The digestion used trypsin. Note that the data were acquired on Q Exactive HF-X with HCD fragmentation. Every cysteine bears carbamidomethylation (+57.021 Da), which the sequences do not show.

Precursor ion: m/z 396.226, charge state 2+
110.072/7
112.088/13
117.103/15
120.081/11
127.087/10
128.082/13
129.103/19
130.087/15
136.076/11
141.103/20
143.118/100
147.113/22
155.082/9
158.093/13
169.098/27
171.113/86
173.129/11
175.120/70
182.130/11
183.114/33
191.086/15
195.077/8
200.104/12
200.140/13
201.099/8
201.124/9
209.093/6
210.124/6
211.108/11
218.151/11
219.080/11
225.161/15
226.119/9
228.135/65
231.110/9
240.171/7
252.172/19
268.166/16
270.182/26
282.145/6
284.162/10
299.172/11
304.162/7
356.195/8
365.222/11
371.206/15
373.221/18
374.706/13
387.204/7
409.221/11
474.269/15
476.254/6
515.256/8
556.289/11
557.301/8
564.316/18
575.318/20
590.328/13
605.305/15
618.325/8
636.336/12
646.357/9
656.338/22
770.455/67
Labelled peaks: [(147.113, "y1 +K"), (218.151, "y2 +A"), (365.222, "y3 +F"), (564.316, "y5 +AQ"), (228.135, "b2 +QV"), (299.172, "b3 +A"), (129.103, "y1-H2O"), (130.087, "y1-NH3"), (201.124, "y2-NH3"), (476.254, "y4-NH3"), (646.357, "y6-NH3"), (210.124, "b2-H2O"), (211.108, "b2-NH3"), (282.145, "b3-NH3"), (409.221, "b4-H2O"), (556.289, "b5-H2O"), (200.140, "a2"), (120.081, "immonium F")]
Plausible peptides:
  QVAQFAK	confident
Mods: none; Elemental formula: C36H58N10O10; Theoretical neutral mass: 790.4337 Da; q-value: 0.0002; Residues the ladder does not order: Q1-V2